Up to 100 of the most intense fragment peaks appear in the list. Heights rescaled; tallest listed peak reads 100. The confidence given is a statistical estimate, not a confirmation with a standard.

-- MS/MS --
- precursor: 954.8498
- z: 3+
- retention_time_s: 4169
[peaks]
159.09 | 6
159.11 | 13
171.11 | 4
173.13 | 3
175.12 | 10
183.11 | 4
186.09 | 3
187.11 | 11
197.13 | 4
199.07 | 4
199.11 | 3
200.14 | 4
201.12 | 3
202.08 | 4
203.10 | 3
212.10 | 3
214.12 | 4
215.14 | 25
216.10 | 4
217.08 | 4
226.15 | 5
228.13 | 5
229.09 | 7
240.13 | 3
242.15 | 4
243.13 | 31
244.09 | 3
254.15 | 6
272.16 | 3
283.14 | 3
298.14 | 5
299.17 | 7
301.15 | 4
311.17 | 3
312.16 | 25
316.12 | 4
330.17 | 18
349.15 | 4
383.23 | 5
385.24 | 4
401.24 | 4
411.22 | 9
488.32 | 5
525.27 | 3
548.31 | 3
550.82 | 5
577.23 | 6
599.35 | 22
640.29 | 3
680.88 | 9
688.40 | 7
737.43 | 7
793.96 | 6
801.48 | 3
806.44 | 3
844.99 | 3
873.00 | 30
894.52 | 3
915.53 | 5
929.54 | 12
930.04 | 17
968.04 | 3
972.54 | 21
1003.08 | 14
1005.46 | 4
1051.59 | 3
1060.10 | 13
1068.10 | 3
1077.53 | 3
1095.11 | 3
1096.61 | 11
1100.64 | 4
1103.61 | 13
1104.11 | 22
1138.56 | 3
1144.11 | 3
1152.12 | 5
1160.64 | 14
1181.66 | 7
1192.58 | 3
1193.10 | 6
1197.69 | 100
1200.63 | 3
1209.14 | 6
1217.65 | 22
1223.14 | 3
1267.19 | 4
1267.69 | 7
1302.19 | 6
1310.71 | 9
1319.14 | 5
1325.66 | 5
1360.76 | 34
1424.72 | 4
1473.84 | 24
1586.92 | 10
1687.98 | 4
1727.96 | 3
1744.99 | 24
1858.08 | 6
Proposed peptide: LESVNNSNFIGTILYPKGNIAESLLR
ID confidence: confident
Modified residues: none
Cleavages seen: 21 of 25
Neutral mass: 2861.528 Da
Order not fixed by the main ion series: L1-E2, A21-E22, S23-L25
Matched peaks:
| m/z | ion |
|---|---|
| 1197.69 | y11 |
| 1360.76 | y12 |
| 243.13 | b2 |
| 873.00 | y16^2 |
| 312.16 | b3-H2O |
| 215.14 | a2 |
| 1473.84 | y13 |
| 1744.99 | y16 |
| 1217.65 | y22^2 |
| 1104.11 | y20^2 13C |
| 599.35 | y11^2 |
| 972.54 | y9 |
| 330.17 | b3 |
| 930.04 | y17^2 13C |
| 1003.08 | y18^2 |
| 1160.64 | y21^2 |
| 1060.10 | y19^2 |
| 1103.61 | y20^2 |
| 159.11 | int SV-CO |
| 929.54 | y17^2 |
| 187.11 | int SV |
| 1586.92 | y14 |
| 175.12 | y1 |
| 411.22 | b4-H2O |
| 1310.71 | y24^2 |
| 680.88 | y12^2 |
| 1267.69 | y23^2 13C |
| 688.40 | y6 |
| 229.09 | int NN |
| 299.17 | int NIA |
| 737.43 | y13^2 |
| 1858.08 | y17 |
| 793.96 | y14^2 |
| 1302.19 | y24-NH3^2 |
| 1209.14 | y22-NH3^2 |
| 254.15 | int IGT-H2O |
| 1152.12 | y21-NH3^2 |
| 550.82 | y10^2 |
| 488.32 | y4 |
| 228.13 | int NI |
| 915.53 | y8 |
| 226.15 | int PK |
| 202.08 | int NS |
| 1687.98 | y15 |
| 214.12 | int VN |
| 349.15 | int SNF |
| 1267.19 | y23^2 |
| 301.15 | int SVN |
| 385.24 | int IGTI |
| 200.14 | int NI-CO |
| 217.08 | int ES |
| 171.11 | int IG |
| 401.24 | y7^2 |
| 1005.46 | b9 |
| 1100.64 | y10 |
| 183.11 | int SL-H2O |
| 199.07 | int ES-H2O |
| 316.12 | int NNS |
| 525.27 | b5-H2O |
| 201.12 | int SL |
| 272.16 | int IGT |
| 1095.11 | y20-NH3^2 |
| 640.29 | b6-NH3 |
| 801.48 | y7 |
| 1727.96 | y16-NH3 |
| 283.14 | int SVN-H2O |
| 173.13 | int SL-CO |
| 1051.59 | y19-NH3^2 |

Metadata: The biological source of the sample is Drosophila melanogaster. Experimental condition: material: ovary; genotype: transgenic Zucchini-TurboID; treatment: bait: Zucchini-TurboID; extract: streptavidin-enriched biotinylated peptides. Enzyme: trypsin. Mass spectrometer: Orbitrap Eclipse. Fragmentation method: HCD.